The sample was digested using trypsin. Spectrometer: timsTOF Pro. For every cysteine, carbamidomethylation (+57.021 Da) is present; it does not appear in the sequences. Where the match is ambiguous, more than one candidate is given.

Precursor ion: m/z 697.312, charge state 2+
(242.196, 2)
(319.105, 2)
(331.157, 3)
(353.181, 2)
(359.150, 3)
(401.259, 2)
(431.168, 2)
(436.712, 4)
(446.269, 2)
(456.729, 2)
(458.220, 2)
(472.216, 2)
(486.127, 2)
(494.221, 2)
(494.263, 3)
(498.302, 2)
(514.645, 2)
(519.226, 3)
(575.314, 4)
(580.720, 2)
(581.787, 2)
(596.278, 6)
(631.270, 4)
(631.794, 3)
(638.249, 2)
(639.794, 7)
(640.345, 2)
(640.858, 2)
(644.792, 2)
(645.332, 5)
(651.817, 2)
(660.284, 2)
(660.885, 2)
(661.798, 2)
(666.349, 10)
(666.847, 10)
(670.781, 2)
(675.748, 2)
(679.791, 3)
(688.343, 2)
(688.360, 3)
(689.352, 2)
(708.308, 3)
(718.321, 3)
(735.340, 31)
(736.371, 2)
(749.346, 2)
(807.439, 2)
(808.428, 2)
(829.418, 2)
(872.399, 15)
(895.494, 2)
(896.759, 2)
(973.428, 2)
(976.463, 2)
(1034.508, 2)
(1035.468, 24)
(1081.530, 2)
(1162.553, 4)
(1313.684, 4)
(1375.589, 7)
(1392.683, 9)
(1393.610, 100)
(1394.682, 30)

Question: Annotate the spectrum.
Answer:
446.269 y4
575.314 y5 +E
735.340 y6 +C
872.399 y7 +H
1035.468 y8 +Y
596.278 y10²⁺ +GV
639.794 y11²⁺ +S
359.150 b4
331.157 a4
1393.610 p

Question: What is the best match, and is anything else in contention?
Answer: DSGVYHCEVTAR, 0.99

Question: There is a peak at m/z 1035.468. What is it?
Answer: m/z 1035.468 = y8; the last 8 residues (YHCEVTAR), charge 1+.

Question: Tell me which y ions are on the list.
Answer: y4, y5, y6, y7, y8, y10 and y11.